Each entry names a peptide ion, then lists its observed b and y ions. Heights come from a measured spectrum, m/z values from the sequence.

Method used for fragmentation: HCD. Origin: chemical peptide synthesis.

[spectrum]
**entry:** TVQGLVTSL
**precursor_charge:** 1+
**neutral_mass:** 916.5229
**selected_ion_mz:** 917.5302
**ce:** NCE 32
201.1234|41.9 [b2]
219.1339|12.9 [y2]
320.1816|15.1 [y3]
329.1819|37.6 [b3]
386.2034|100.0 [b4]
419.2500|5.4 [y4]
499.2875|80.7 [b5]
598.3559|21.5 [b6]
699.4036|24.7 [b7]
717.4141|9.7 [y7]

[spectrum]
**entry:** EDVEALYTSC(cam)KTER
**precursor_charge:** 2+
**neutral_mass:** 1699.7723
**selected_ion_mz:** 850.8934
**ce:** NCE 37
175.1190|20.0 [y1]
245.0768|68.0 [b2]
304.1616|4.0 [y2]
344.1452|27.0 [b3]
405.2092|9.0 [y3]
441.2109|4.0 [y7^2+]
473.1878|10.0 [b4]
522.7426|7.0 [y8^2+]
533.3042|8.0 [y4]
544.2249|12.0 [b5]
579.2846|4.0 [y9^2+]
614.8032|3.0 [y10^2+]
657.3090|1.0 [b6]
693.3348|11.0 [y5]
780.3669|32.0 [y6]
881.4146|63.0 [y7]
1044.4779|100.0 [y8]
1157.5619|49.0 [y9]
1228.5990|42.0 [y10]
1357.6416|23.0 [y11]
1456.7101|2.0 [y12]

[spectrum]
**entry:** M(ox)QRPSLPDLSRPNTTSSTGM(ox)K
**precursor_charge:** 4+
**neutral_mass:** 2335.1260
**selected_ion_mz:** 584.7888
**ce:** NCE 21
308.6472|2.0 [b5^2+]
365.1892|16.3 [b6^2+]
471.2291|2.0 [b8^2+]
536.5947|100.0 [y15^3+]
574.2893|2.0 [y16^3+]
616.2872|4.1 [b5]
626.2814|2.0 [y6]
641.8065|6.1 [y12^2+]
687.6846|2.0 [y19^3+]
698.3484|6.1 [y13^2+]
729.3712|30.6 [b6]
730.3708|12.2 [y20^3+]
755.8619|8.2 [y14^2+]
804.3883|36.7 [y15^2+]

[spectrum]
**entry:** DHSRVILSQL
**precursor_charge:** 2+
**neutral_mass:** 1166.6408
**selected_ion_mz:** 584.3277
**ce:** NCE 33
132.1019|49.5 [y1]
253.0931|79.8 [b2]
260.1605|26.3 [y2]
298.1510|25.2 [b5^2+]
340.1252|4.0 [b3]
347.1925|23.2 [y3]
354.6930|84.9 [b6^2+]
411.2350|100.0 [b7^2+]
454.7511|58.6 [b8^2+]
460.2766|5.1 [y4]
496.2263|15.1 [b4]
518.7803|32.3 [b9^2+]
526.8142|7.1 [y9^2+]
595.2947|42.4 [b5]
708.3787|88.9 [b6]
821.4628|90.9 [b7]
828.5302|5.1 [y7]
908.4948|46.5 [b8]
915.5622|27.3 [y8]
1036.5535|19.2 [b9]

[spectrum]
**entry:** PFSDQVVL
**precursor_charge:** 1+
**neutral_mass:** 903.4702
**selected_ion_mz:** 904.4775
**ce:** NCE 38
245.1284|98.0 [b2]
332.1605|51.0 [b3]
447.1874|100.0 [b4]
575.2460|50.0 [b5]
674.3144|10.0 [b6]

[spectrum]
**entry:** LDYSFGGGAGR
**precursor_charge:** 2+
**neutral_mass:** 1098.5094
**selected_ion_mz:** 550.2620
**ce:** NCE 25
229.1183|43.0 [b2]
232.1404|4.0 [y2]
303.1775|3.0 [y3]
311.1588|5.0 [y7^2+]
360.1990|7.0 [y4]
392.1816|15.0 [b3]
417.2205|23.0 [y5]
436.2065|52.0 [y9^2+]
474.2419|100.0 [y6]
479.2137|16.0 [b4]
621.3104|76.0 [y7]
626.2820|9.0 [b5]
708.3423|73.0 [y8]
871.4057|54.0 [y9]
986.4326|23.0 [y10]

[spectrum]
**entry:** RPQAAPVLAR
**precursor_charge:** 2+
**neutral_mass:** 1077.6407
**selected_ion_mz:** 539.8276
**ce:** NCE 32
175.1190|100.0 [y1]
246.1561|5.0 [y2]
254.1611|3.0 [b2]
262.6506|5.0 [b5^2+]
311.1770|18.0 [b6^2+]
359.2401|2.0 [y3]
360.7112|5.0 [b7^2+]
382.2197|2.0 [b3]
417.2532|6.0 [b8^2+]
452.7718|5.0 [b9^2+]
453.2568|7.0 [b4]
461.7771|25.0 [y9^2+]
524.2939|17.0 [b5]
555.3613|13.0 [y5]
621.3467|2.0 [b6]
626.3984|10.0 [y6]
697.4355|16.0 [y7]
720.4152|55.0 [b7]
825.4941|11.0 [y8]
833.4992|36.0 [b8]
904.5363|46.0 [b9]
922.5469|74.0 [y9]

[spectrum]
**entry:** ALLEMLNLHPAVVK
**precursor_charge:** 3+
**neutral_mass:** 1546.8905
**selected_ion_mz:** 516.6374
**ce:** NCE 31
147.1128|34.0 [y1]
185.1284|94.0 [b2]
246.1812|38.0 [y2]
298.2125|12.0 [b3]
325.7029|2.0 [y6^2+]
345.2496|9.0 [y3]
416.2867|8.0 [y4]
427.2551|2.0 [b4]
439.2664|21.0 [y8^2+]
495.8084|42.0 [y9^2+]
513.3395|77.0 [y5]
561.3286|100.0 [y10^2+]
625.8499|66.0 [y11^2+]
650.3984|44.0 [y6]
682.3920|85.0 [y12^2+]
763.4825|24.0 [y7]
877.5254|53.0 [y8]
990.6095|26.0 [y9]
1121.6499|25.0 [y10]

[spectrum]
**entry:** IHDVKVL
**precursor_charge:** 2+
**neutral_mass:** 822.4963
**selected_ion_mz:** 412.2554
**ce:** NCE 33
132.1019|37.0 [y1]
231.1703|16.0 [y2]
251.1503|61.0 [b2]
346.7081|17.0 [b6^2+]
355.7134|100.0 [y6^2+]
359.2653|13.0 [y3]
366.1772|44.0 [b3]
458.3337|8.0 [y4]
465.2456|30.0 [b4]
573.3607|13.0 [y5]
593.3406|13.0 [b5]
692.4090|9.0 [b6]
710.4196|14.0 [y6]

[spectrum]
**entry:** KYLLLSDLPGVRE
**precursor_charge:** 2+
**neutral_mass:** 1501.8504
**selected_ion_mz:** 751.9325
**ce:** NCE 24
148.0604|4.0 [y1]
292.1656|25.0 [b2]
304.1616|15.0 [y2]
403.2299|1.0 [y3]
405.2496|34.0 [b3]
460.2514|6.0 [y4]
518.3337|52.0 [b4]
557.3042|71.0 [y5]
631.4178|62.0 [b5]
670.3882|75.0 [y6]
678.4059|18.0 [b12^2+]
687.8850|12.0 [y12^2+]
718.4498|16.0 [b6]
785.4152|31.0 [y7]
833.4767|40.0 [b7]
872.4472|100.0 [y8]
946.5608|34.0 [b8]
985.5313|74.0 [y9]
1043.6135|2.0 [b9]
1098.6154|41.0 [y10]
1199.7035|4.0 [b11]
1211.6995|37.0 [y11]
1374.7627|16.0 [y12]

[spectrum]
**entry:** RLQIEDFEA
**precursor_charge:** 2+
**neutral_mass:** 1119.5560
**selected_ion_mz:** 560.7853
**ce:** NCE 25
219.0975|12.0 [y2]
270.1924|2.0 [b2]
320.6925|3.0 [b5^2+]
366.1660|3.0 [y3]
378.2060|10.0 [b6^2+]
398.2510|15.0 [b3]
451.7402|7.0 [b7^2+]
511.3351|23.0 [b4]
516.2615|9.0 [b8^2+]
610.2355|2.0 [y5]
640.3777|33.0 [b5]
755.4046|100.0 [b6]
902.4730|97.0 [b7]
1031.5156|18.0 [b8]

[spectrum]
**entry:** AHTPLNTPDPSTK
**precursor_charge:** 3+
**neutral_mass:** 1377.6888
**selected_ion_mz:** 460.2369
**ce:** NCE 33
147.1128|9.0 [y1]
209.1033|31.0 [b2]
216.6263|3.0 [y4^2+]
248.1605|15.0 [y2]
310.1510|37.0 [b3]
322.6661|20.0 [y6^2+]
335.1925|10.0 [y3]
368.1928|3.0 [b7^2+]
373.1900|2.0 [y7^2+]
407.2037|4.0 [b4]
432.2453|100.0 [y4]
520.2878|13.0 [b5]
547.2722|9.0 [y5]
634.3307|11.0 [b6]
644.3250|38.0 [y6]
745.3727|4.0 [y7]
859.4156|1.0 [y8]

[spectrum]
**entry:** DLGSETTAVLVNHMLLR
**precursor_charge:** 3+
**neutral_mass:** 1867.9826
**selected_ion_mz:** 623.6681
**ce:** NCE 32
175.1190|38.2 [y1]
229.1183|61.8 [b2]
286.1397|35.3 [b3]
288.2030|14.7 [y2]
392.2184|5.9 [y6^2+]
401.2871|14.7 [y3]
441.7525|5.9 [y7^2+]
498.2946|20.6 [y8^2+]
532.3276|17.7 [y4]
547.8288|14.7 [y9^2+]
583.3474|26.5 [y10^2+]
633.8712|26.5 [y11^2+]
669.3865|23.5 [y5]
684.3950|41.2 [y12^2+]
748.9163|14.7 [y13^2+]
783.4294|73.5 [y6]
792.4323|14.7 [y14^2+]
820.9431|64.7 [y15^2+]
882.4978|79.4 [y7]
995.5819|100.0 [y8]
1094.6503|50.0 [y9]
1165.6874|35.3 [y10]
1266.7351|17.7 [y11]

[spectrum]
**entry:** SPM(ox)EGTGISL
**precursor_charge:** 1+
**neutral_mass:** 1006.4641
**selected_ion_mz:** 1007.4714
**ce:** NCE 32
185.0921|31.5 [b2]
219.1339|18.0 [y2]
332.1275|36.0 [b3]
332.2180|4.5 [y3]
461.1701|100.0 [b4]
490.2871|7.9 [y5]
518.1915|64.1 [b5]
547.3086|13.5 [y6]
619.2392|48.3 [b6]
676.2607|62.9 [b7]
676.3512|6.7 [y7]
789.3447|77.5 [b8]
823.3866|6.7 [y8]
876.3768|18.0 [b9]
920.4393|20.2 [y9]